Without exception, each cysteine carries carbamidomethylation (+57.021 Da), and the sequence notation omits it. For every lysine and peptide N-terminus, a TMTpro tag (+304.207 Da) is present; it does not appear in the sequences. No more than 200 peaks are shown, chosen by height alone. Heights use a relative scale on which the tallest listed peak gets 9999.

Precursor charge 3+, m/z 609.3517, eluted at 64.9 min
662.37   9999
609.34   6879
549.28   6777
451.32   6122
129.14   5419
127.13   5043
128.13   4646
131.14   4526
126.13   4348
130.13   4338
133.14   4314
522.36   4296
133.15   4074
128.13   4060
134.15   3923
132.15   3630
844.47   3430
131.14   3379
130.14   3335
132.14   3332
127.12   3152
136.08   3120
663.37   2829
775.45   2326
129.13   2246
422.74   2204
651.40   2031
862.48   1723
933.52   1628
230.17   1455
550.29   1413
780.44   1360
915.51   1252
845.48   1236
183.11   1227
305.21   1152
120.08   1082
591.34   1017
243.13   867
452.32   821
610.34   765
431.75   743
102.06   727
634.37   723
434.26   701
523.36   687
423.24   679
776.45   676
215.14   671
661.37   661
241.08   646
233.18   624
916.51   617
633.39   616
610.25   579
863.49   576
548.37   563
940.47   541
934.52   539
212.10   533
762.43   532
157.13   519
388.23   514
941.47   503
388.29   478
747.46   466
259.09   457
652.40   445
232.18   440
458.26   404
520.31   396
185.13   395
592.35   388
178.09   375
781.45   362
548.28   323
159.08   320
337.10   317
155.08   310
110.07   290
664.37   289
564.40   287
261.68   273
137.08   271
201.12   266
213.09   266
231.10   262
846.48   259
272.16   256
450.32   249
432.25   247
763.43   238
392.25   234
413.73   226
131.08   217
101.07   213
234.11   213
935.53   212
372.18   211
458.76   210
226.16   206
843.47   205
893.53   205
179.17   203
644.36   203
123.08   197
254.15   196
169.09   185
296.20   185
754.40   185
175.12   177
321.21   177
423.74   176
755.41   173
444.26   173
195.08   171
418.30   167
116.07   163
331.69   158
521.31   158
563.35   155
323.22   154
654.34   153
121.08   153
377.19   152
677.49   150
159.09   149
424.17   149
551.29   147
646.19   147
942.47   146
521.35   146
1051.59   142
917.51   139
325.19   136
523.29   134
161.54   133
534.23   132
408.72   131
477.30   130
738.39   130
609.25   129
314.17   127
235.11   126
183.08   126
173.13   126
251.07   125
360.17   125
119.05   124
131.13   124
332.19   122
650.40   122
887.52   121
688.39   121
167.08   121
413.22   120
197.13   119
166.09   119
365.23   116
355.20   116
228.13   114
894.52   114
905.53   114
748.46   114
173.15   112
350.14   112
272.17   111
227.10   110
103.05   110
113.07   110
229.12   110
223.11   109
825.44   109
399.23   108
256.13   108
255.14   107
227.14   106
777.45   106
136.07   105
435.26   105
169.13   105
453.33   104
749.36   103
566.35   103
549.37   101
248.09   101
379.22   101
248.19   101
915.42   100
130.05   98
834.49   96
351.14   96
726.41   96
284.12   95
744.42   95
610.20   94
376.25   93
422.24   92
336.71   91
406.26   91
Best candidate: EN[+0.9840]LISALEEAK - almost certain
Modifications: deamidation on N2
Chemical formula: C68[13C]14H138N14[15N]4O27
Calculated mass: 1825.0330 Da
Matched intensity: 77%
Backbone bonds with an ion: 10 of 10
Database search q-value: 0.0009
Source protein: Trifunctional purine biosynthetic protein adenosine-3 (GART, P22102)
Residues: 394-404
Taxon: Homo sapiens
Observed mass: 1825.033 Da
Matched peaks: {"451.32": "y1 +K", "226.16": "y1 2+", "522.36": "y2 +A", "261.68": "y2 2+", "651.40": "y3 +E", "780.44": "y4 +E", "893.53": "y5 +L", "1051.59": "y7 +SA", "434.26": "b1 +E", "549.28": "b2 +N[+0.9840]", "662.37": "b3 +L", "775.45": "b4 +I", "862.48": "b5 +S", "933.52": "b6 +A", "633.39": "y3-H2O", "762.43": "y4-H2O", "688.39": "y10-NH3 2+", "644.36": "b3-H2O", "844.47": "b5-H2O", "915.51": "b6-H2O", "406.26": "a1", "634.37": "a3", "747.46": "a4", "834.49": "a5", "905.53": "a6", "131.08": "internal-SA-CO", "157.13": "internal-AL-CO", "159.08": "internal-SA", "173.13": "internal-IS-CO", "183.11": "internal-IS-H2O", "185.13": "internal-AL", "201.12": "internal-IS", "215.14": "internal-LE-CO", "229.12": "internal-N[+0.9840]L", "231.10": "internal-EE-CO", "241.08": "internal-EE-H2O", "243.13": "internal-LE", "254.15": "internal-ISA-H2O", "259.09": "internal-EE", "272.16": "internal-ISA", "314.17": "internal-ALE", "372.18": "internal-LEE", "102.06": "E immonium", "305.21": "cleaved tag", "126.13": "tag reporter", "127.12": "tag reporter", "127.13": "tag reporter", "128.13": "tag reporter", "128.13": "tag reporter", "129.13": "tag reporter", "129.14": "tag reporter", "130.13": "tag reporter", "130.14": "tag reporter", "131.13": "tag reporter", "131.14": "tag reporter", "131.14": "tag reporter", "132.14": "tag reporter", "132.15": "tag reporter", "133.14": "tag reporter", "133.15": "tag reporter", "134.15": "tag reporter", "435.26": "b1 13C", "452.32": "y1 13C", "453.33": "y1 13C2", "523.36": "y2 13C", "550.29": "b2 13C", "551.29": "b2 13C2", "652.40": "y3 13C", "663.37": "b3 13C", "664.37": "b3 13C2", "748.46": "a4 13C", "763.43": "y4-H2O 13C", "776.45": "b4 13C", "777.45": "b4 13C2", "781.45": "y4 13C", "845.48": "b5-H2O 13C", "846.48": "b5-H2O 13C2", "863.49": "b5 13C", "894.52": "y5 13C", "916.51": "b6-H2O 13C", "917.51": "b6-H2O 13C2", "934.52": "b6 13C", "935.53": "b6 13C2"}

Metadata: The sample under study is from Homo sapiens. Time-resolved IMPRINTS-CETSA was used to profile changes in protein thermal stability and abundance in HEK293 cells treated with urolithin. Cells from three biological replicates treated with DMSO or urolithin for 30 min, 2 h, 6 h and 12 h were heated and multiplexed with TMT16 labels, and each multiplex was fractionated before LC-MS. HEK293 cells treated, heat-challenged (IMPRINTS-CETSA), soluble proteins digested, TMT16-labelled, pooled and fractionated offline; fractions analysed by LC-MS/MS on a Q Exactive. Digestion of the proteins employed trypsin. Recorded with HCD fragmentation (instrument: Q Exactive).